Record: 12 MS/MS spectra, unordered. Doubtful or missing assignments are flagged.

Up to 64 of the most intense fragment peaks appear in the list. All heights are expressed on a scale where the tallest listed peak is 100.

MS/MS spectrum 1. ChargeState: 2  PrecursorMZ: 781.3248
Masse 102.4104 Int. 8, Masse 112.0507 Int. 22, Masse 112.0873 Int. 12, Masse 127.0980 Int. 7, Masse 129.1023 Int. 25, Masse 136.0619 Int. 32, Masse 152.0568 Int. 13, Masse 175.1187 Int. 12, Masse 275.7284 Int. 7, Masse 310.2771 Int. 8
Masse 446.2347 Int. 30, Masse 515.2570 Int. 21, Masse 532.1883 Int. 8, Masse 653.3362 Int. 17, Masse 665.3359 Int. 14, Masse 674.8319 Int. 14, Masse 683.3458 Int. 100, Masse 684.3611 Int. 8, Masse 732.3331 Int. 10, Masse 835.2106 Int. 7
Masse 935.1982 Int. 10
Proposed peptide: not identified
Measured neutral mass: 1560.635 Da

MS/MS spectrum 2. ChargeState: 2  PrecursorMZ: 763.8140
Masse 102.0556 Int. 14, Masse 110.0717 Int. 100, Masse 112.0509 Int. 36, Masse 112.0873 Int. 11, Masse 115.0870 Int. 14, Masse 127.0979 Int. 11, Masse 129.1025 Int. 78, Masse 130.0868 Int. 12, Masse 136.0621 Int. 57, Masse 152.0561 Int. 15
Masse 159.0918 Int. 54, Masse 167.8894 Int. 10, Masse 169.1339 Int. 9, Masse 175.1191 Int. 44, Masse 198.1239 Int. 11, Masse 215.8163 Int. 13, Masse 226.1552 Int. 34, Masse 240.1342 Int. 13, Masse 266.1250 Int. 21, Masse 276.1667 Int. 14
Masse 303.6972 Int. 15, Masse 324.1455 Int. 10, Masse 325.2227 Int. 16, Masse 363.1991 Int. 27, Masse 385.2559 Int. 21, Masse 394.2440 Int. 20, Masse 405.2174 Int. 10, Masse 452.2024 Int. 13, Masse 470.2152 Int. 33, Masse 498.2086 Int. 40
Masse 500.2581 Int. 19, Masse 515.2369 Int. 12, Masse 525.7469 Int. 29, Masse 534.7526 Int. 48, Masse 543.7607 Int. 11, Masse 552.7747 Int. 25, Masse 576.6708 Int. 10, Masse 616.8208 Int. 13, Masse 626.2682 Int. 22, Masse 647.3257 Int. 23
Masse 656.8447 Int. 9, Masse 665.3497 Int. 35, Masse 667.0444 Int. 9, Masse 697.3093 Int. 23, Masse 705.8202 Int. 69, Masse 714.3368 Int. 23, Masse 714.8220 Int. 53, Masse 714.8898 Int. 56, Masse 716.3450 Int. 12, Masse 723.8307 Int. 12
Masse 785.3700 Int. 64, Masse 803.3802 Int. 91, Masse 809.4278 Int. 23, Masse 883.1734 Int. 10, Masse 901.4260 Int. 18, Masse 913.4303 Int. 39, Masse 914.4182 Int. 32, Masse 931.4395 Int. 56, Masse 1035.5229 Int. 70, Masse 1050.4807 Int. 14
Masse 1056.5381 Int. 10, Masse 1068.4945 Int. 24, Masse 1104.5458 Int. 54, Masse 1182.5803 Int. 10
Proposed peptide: SSWHQSS[+79.9663]FHSTR, probability 80%; SSWHQS[+79.9663]SFHSTR, probability 15%
The peaks do not settle the modification site.
Measured neutral mass: 1525.613 Da
Annotation (best match): imm(H) at 110.0717, imm(R-NH3) at 112.0873, imm(W) at 159.0918, y(1) at 175.1191, y(2) at 276.1667, y(3) at 363.1991, internal-WHQ at 452.2024, a(4) at 470.2152, b(4) at 498.2086, y(4) at 500.2581, y(9)-H3PO4++ at 534.7526, b(5) at 626.2682, y(5) at 647.3257, parent-H3PO4++ at 714.8220, y(6)-H3PO4 at 716.3450, y(7)-H3PO4 at 803.3802, y(8)-H3PO4 at 931.4395, y(9)-H3PO4 at 1068.4945

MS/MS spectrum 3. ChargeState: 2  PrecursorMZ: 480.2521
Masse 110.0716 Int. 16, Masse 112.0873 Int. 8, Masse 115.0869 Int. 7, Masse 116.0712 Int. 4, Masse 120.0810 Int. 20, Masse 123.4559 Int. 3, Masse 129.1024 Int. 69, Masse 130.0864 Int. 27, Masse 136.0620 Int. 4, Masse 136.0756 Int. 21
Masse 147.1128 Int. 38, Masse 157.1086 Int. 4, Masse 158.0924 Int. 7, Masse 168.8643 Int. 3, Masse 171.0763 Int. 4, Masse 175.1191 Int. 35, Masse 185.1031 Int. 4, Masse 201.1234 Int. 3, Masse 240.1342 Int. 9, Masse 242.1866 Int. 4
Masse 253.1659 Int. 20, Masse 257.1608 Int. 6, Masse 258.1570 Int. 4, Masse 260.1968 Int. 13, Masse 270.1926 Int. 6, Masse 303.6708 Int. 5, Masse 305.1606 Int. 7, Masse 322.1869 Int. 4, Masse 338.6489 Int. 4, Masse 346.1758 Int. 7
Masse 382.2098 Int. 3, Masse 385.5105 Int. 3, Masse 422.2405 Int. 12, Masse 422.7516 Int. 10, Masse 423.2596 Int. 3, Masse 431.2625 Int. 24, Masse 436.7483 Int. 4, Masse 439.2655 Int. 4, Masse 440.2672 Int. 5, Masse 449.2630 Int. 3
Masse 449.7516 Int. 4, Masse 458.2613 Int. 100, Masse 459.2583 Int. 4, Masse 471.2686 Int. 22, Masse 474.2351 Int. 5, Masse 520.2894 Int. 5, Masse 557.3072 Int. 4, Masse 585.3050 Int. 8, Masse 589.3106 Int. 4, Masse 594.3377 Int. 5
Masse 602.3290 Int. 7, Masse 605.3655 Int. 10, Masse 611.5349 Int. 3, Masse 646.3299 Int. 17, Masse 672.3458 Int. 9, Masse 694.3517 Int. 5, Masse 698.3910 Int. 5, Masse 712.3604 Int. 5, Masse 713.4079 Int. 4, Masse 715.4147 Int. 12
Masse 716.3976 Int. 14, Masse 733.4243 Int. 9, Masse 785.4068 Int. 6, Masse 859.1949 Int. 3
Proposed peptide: KQS[+79.9663]LYLK, probability 90%
Chemical formula: C41H71N10O14P
Matched intensity: 36%
Measured neutral mass: 958.490 Da
Stretches of unproven order: K1-Q2, S3-L4
Annotation: y(1)-H2O at 129.1024, y(1)-NH3 at 130.0864, imm(Y) at 136.0756, y(1) at 147.1128, b(2)-NH3 at 240.1342, y(2)-H2O at 242.1866, b(2) at 257.1608, y(2) at 260.1968, y(3) at 423.2596, parent-H3PO4++ at 431.2625, b(4)-H3PO4 at 439.2655, b(5)-H3PO4 at 602.3290, y(5)-H3PO4 at 605.3655, b(6)-H3PO4 at 715.4147, y(6)-H3PO4 at 733.4243

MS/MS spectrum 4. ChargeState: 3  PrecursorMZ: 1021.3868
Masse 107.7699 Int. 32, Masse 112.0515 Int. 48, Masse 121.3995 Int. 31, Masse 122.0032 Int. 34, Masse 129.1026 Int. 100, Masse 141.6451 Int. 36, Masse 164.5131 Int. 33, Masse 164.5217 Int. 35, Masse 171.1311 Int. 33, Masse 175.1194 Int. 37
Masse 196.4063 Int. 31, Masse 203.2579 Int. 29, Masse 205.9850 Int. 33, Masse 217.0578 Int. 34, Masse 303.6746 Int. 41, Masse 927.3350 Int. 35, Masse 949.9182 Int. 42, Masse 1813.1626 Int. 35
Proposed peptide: no confident match
Measured neutral mass: 3061.139 Da

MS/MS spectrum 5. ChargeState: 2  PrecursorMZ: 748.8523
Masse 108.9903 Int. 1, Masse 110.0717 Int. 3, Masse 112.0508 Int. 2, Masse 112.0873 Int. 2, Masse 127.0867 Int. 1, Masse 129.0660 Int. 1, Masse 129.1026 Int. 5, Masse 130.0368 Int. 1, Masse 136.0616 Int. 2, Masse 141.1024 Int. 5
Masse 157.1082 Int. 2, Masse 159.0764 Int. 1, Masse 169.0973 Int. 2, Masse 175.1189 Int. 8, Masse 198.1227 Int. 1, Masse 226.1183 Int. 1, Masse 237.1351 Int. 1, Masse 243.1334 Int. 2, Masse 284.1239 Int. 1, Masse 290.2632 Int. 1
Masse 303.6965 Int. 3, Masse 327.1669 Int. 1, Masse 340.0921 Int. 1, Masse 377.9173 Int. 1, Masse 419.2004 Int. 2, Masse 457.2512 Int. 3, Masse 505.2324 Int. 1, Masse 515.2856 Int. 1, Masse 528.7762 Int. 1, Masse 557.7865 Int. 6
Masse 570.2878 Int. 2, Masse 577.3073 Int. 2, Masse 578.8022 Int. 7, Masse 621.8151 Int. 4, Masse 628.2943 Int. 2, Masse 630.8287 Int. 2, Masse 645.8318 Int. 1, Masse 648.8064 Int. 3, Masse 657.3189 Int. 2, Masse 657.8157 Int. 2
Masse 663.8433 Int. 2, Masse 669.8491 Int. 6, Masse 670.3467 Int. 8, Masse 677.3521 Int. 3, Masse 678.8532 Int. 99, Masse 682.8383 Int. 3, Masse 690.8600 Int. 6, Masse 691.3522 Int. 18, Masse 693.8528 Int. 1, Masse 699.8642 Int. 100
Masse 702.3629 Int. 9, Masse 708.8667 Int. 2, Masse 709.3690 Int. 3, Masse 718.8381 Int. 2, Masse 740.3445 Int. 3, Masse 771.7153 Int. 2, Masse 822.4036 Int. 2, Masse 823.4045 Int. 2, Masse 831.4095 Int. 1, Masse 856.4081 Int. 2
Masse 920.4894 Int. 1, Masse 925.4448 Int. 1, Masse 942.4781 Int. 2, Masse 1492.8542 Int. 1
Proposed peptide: unknown
Measured neutral mass: 1495.690 Da

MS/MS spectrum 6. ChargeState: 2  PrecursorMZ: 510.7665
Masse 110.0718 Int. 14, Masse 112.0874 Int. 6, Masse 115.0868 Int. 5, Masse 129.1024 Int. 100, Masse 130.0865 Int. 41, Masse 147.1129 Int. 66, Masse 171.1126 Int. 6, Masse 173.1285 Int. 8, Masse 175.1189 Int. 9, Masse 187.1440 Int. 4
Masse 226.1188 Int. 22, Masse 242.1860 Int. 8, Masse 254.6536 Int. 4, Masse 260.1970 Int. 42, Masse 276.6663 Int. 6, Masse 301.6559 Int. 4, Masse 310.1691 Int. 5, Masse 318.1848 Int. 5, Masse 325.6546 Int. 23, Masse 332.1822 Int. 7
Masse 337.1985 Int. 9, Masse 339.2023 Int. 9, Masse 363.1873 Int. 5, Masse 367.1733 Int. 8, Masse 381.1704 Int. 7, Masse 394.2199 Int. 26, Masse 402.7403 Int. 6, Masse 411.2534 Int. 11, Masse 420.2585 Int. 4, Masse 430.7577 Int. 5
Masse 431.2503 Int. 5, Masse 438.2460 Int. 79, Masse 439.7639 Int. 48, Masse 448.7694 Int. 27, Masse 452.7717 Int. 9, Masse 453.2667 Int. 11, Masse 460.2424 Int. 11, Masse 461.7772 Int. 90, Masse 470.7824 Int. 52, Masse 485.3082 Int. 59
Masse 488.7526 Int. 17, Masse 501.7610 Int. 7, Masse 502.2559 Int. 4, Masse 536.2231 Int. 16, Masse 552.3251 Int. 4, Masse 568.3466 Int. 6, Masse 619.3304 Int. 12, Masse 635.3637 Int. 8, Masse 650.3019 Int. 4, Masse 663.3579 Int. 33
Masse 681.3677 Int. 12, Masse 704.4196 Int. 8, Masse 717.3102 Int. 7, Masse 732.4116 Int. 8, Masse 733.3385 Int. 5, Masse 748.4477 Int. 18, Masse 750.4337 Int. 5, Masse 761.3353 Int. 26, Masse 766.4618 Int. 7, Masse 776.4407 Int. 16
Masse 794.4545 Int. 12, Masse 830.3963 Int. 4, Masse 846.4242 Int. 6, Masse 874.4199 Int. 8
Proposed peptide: TPRT[+79.9663]PQLK, probability 95%; T[+79.9663]PRTPQLK, probability 5%
The peaks do not settle the modification site.
Chemical formula: C41H74N13O15P
Matched intensity: 63%
Measured neutral mass: 1019.518 Da
Stretches of unproven order: P2-T4, P5-Q6
Annotation (best match): imm(R-NH3) at 112.0874, y(1)-H2O at 129.1024, y(1)-NH3 at 130.0865, y(1) at 147.1129, a(2) at 171.1126, internal-PQ at 226.1188, y(2)-H2O at 242.1860, y(2) at 260.1970, b(6)-H3PO4++ at 332.1822, b(3)-H2O at 337.1985, internal-PQL at 339.2023, b(6)++ at 381.1704, y(7)-H3PO4++ at 411.2534, b(4)-H3PO4 at 438.2460, y(7)++ at 460.2424, parent-H3PO4++ at 461.7772, y(4) at 485.3082, parent-H2O++ at 501.7610, parent-NH3++ at 502.2559, b(4) at 536.2231, y(5)-H3PO4 at 568.3466, b(6)-H3PO4 at 663.3579, a(6) at 733.3385, b(6) at 761.3353, b(7)-H3PO4 at 776.4407, a(7) at 846.4242, b(7) at 874.4199

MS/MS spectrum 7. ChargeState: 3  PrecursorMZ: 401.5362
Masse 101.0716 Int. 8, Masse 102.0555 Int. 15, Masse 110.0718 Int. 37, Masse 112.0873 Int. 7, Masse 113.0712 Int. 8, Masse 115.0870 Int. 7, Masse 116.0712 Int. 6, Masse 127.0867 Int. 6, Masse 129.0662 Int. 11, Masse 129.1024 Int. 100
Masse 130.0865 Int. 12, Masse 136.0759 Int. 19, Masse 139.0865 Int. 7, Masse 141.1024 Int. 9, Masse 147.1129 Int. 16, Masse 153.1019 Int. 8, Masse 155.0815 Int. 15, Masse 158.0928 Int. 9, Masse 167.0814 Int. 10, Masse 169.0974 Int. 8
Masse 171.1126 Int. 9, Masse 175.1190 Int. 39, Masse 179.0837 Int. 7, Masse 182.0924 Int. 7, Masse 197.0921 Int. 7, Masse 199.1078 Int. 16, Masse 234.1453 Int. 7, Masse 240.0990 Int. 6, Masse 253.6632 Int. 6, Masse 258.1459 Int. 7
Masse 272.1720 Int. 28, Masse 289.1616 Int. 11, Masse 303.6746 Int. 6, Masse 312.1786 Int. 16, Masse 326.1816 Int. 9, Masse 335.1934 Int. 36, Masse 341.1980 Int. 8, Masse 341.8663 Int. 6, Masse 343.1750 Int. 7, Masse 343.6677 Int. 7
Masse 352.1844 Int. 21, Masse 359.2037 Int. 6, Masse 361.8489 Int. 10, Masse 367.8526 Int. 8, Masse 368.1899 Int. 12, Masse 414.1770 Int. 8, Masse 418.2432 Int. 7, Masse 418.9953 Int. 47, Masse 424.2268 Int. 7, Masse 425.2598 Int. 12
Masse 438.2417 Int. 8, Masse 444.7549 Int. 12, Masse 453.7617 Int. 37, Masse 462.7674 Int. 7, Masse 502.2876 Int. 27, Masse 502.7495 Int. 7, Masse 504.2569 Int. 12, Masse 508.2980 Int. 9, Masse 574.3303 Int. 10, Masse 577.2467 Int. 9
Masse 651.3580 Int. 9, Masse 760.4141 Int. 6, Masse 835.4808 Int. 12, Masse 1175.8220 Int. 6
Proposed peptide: not identified
Measured neutral mass: 1201.587 Da

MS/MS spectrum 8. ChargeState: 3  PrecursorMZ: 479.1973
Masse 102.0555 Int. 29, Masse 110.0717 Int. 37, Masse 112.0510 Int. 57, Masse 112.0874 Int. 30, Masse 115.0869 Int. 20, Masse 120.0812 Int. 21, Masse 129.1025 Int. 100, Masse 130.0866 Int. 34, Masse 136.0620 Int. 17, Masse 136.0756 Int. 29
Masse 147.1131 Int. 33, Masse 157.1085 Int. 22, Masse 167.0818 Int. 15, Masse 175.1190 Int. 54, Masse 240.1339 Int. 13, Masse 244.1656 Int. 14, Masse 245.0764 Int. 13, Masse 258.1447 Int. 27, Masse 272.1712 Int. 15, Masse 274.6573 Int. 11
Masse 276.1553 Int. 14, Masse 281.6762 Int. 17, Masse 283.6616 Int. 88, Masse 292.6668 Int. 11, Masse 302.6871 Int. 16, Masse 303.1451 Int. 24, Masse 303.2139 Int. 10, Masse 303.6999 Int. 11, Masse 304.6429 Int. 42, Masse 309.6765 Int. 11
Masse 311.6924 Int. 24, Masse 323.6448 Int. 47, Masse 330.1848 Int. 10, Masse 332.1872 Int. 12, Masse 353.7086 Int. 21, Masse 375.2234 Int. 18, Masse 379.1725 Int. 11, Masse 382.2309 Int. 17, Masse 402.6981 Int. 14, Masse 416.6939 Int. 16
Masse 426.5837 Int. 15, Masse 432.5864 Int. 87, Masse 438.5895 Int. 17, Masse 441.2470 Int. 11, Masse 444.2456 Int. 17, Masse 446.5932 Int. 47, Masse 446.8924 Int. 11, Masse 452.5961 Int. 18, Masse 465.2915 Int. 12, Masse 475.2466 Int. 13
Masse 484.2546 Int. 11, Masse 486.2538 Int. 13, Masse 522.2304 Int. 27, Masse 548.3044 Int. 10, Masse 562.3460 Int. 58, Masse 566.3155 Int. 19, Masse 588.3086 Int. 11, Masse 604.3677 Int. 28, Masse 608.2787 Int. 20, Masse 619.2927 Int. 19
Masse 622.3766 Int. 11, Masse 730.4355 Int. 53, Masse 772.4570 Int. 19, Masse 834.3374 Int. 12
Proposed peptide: YRSDS[+79.9663]QDEVEK, probability 95%
Chemical formula: C55H87N16O27P
Matched intensity: 26%
Measured neutral mass: 1434.570 Da
Stretches of unproven order: Y1-D4, S5-Q6, D7-E8
Annotation: imm(E) at 102.0555, imm(R-NH3) at 112.0874, y(1)-H2O at 129.1025, y(1)-NH3 at 130.0866, imm(Y) at 136.0756, y(1) at 147.1131, y(2)-H2O at 258.1447, y(2) at 276.1553, b(2)-NH3 at 303.1451, y(3) at 375.2234, y(4)-H2O at 486.2538, b(4) at 522.2304, y(5) at 619.2927, b(7)-H3PO4 at 834.3374

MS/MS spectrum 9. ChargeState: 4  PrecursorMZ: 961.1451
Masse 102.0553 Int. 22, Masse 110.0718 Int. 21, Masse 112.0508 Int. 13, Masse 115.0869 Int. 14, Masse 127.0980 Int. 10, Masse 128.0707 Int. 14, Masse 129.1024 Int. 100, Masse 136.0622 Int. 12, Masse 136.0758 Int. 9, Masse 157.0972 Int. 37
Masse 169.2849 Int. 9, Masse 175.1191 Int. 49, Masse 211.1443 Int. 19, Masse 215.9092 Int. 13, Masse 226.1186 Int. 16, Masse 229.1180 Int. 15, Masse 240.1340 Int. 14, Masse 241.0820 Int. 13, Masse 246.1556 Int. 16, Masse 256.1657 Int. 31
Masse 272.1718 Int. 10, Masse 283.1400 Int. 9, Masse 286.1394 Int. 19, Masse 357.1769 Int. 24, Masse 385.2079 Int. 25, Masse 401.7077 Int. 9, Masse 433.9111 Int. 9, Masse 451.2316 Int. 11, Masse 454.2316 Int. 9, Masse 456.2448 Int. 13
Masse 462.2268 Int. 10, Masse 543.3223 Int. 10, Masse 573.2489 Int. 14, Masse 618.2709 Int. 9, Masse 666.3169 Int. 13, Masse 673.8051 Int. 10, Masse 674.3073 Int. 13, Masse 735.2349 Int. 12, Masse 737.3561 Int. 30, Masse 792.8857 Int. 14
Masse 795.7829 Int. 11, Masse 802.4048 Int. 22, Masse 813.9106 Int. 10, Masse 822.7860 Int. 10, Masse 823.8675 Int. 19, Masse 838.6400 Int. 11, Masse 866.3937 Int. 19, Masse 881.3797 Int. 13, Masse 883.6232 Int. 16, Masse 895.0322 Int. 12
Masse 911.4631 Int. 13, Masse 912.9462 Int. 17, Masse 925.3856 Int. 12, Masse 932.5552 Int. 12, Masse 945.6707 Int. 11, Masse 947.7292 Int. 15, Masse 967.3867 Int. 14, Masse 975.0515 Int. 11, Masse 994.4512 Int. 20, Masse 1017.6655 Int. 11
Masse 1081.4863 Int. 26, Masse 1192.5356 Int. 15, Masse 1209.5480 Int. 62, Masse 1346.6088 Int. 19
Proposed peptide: unidentified
Measured neutral mass: 3840.551 Da

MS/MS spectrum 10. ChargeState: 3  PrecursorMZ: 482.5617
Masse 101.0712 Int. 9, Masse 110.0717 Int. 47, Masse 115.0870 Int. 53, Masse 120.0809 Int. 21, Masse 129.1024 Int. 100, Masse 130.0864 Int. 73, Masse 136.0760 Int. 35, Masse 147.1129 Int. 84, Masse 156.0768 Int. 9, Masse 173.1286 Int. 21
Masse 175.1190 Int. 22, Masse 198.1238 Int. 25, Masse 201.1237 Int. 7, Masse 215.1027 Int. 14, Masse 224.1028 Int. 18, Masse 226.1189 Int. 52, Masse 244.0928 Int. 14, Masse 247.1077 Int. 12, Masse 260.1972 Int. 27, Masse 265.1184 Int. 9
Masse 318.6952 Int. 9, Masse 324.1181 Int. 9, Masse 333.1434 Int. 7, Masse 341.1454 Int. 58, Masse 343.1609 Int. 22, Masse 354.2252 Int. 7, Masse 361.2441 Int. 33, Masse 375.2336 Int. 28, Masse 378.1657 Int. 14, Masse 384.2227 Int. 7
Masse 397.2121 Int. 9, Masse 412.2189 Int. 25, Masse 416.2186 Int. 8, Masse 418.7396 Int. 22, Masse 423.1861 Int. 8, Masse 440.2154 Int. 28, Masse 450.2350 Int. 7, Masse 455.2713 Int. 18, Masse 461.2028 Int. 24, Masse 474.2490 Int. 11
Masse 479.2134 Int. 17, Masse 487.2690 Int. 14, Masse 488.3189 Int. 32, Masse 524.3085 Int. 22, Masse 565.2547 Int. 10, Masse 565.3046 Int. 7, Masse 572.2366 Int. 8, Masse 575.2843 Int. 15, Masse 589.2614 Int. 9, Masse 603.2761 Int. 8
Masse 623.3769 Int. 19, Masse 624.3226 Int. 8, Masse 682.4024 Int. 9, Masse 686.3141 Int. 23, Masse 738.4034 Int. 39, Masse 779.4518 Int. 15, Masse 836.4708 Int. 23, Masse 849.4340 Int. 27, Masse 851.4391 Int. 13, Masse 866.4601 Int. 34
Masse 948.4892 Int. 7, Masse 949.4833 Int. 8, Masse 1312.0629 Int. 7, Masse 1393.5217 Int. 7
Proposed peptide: TGS[+79.9663]FHGPGHISLR, probability 55%; T[+79.9663]GSFHGPGHISLR, probability 45%
The peaks do not settle the modification site.
Measured neutral mass: 1444.663 Da
Annotation (best match): imm(H) at 110.0717, imm(F) at 120.0809, y(1) at 175.1190, y(3) at 375.2336, y(8)++ at 418.7396, y(9)++ at 487.2690, y(4) at 488.3189, y(6) at 682.4024, y(7) at 779.4518, y(8) at 836.4708

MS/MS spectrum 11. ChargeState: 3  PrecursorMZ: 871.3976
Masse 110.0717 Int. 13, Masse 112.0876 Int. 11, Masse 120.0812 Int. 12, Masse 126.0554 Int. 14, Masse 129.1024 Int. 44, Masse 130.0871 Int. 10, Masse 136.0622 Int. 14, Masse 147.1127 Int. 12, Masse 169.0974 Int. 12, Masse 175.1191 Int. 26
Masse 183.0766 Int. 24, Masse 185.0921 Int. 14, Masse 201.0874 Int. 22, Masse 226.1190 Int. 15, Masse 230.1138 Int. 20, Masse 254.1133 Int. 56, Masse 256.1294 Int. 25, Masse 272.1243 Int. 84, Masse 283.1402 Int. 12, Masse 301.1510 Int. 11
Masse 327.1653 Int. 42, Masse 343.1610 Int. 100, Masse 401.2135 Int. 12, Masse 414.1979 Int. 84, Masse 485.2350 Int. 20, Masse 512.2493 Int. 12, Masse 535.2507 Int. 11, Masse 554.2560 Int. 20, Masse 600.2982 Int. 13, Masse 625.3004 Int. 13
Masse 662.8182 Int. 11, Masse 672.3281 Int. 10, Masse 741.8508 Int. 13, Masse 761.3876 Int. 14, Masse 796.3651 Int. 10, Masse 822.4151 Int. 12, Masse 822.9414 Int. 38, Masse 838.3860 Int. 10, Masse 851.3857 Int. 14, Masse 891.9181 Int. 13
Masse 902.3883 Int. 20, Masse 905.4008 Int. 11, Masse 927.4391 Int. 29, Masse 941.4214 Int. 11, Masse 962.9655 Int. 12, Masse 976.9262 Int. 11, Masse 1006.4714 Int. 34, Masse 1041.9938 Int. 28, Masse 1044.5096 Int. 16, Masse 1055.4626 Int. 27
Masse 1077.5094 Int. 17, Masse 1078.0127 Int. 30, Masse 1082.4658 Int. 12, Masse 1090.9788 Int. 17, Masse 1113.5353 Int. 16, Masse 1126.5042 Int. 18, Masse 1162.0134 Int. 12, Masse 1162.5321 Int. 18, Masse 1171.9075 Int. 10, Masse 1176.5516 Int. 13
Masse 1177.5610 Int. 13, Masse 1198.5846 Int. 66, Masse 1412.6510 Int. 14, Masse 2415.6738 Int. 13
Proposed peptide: unidentified
Measured neutral mass: 2611.171 Da

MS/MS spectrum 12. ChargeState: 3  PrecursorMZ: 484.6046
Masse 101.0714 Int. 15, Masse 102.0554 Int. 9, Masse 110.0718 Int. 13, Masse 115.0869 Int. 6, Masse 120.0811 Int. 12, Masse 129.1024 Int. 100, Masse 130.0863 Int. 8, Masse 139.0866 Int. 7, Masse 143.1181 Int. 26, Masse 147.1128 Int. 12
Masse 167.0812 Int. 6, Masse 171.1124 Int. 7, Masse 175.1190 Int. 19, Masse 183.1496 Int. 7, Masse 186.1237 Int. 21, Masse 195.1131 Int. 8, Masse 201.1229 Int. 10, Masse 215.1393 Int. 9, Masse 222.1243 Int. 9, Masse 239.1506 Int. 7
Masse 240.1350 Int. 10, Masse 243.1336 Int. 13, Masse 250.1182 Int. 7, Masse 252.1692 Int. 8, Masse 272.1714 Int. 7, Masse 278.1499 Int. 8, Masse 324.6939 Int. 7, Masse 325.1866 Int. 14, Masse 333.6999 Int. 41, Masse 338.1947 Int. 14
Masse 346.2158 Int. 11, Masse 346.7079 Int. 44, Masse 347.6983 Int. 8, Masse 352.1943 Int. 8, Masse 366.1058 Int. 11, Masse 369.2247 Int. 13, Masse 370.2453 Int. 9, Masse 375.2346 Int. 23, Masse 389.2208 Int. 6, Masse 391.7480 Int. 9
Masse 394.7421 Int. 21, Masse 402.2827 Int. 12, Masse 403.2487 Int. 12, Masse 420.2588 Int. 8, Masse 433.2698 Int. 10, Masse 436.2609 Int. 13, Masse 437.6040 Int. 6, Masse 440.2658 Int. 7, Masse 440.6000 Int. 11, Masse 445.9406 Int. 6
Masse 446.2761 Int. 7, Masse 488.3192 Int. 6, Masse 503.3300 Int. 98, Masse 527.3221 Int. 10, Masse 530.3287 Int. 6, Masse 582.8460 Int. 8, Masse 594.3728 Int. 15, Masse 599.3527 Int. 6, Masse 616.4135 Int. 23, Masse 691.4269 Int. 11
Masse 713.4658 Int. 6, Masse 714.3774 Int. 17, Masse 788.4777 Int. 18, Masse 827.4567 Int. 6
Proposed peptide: KQITTS[+79.9663]PITVRK, probability 90%
Chemical formula: C60H111N18O21P
Matched intensity: 37%
Measured neutral mass: 1450.792 Da
Stretches of unproven order: K1-I3, T4-S6, V10-R11
Annotation: imm(Q) at 101.0714, b(2)-H2O++ at 120.0811, y(1)-H2O at 129.1024, y(1)-NH3 at 130.0863, y(1) at 147.1128, b(2)-H2O at 239.1506, b(2)-NH3 at 240.1350, y(4)++ at 252.1692, internal-TS[+79.9663]P at 366.1058, b(3) at 370.2453, y(7)-H3PO4++ at 391.7480, y(3) at 402.2827, y(4) at 503.3300, y(5) at 616.4135, y(6) at 713.4658

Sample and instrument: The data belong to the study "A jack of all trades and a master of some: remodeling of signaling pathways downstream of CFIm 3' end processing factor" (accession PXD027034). Sample from Homo sapiens. Note that the instrument was Q Exactive HF.